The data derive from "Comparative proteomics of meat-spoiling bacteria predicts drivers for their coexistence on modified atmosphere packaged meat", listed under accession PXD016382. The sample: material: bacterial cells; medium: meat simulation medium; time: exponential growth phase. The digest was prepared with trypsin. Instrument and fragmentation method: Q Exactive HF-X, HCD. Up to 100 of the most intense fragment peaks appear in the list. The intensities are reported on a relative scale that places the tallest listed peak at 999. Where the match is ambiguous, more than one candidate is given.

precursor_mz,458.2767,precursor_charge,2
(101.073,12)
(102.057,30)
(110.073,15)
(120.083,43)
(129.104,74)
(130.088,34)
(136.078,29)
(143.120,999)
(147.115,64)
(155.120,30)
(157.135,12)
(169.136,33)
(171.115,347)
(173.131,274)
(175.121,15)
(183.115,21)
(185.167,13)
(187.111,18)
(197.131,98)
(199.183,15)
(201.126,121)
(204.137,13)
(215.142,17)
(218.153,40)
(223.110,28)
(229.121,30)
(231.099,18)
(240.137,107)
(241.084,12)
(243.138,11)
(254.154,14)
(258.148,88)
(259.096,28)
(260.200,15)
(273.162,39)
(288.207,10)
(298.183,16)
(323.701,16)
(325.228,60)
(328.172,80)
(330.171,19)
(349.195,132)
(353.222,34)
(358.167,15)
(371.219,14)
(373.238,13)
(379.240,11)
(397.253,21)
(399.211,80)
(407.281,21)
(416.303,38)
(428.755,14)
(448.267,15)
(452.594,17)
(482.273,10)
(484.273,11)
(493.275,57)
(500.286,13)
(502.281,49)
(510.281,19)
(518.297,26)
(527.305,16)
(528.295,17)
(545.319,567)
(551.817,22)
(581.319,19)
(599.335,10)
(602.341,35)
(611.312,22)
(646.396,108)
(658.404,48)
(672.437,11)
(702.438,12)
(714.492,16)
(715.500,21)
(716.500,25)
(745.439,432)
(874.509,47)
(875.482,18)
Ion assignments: y1 (147.115) | y2 (218.153) | y3 (349.195) | y4 (448.267) | y5 (545.319) | y5^2 (273.162) | y6 (658.404) | y7 (745.439) | b2 (171.115) | b3 (258.148) | y1-18 (129.104) | y1-17 (130.088) | y2-17 (201.126) | y5-17 (528.295) | b3-18 (240.137) | b4-18 (353.222) | a2 (143.120) | internal PV-28 (169.136) | internal VS (187.111) | internal PV (197.131) | internal SIP (298.183) | internal PVM (328.172) | internal VSIP (397.253) | internal PVMA (399.211)
Top candidate: AVSIPVMAK (prob. 0.99)
Formula: C41H74N10O11S | Theoretical neutral mass: 914.5259 Da | Precursor mass error: +14.1 ppm | Intensity explained: 70% | Measured neutral mass: 914.539 Da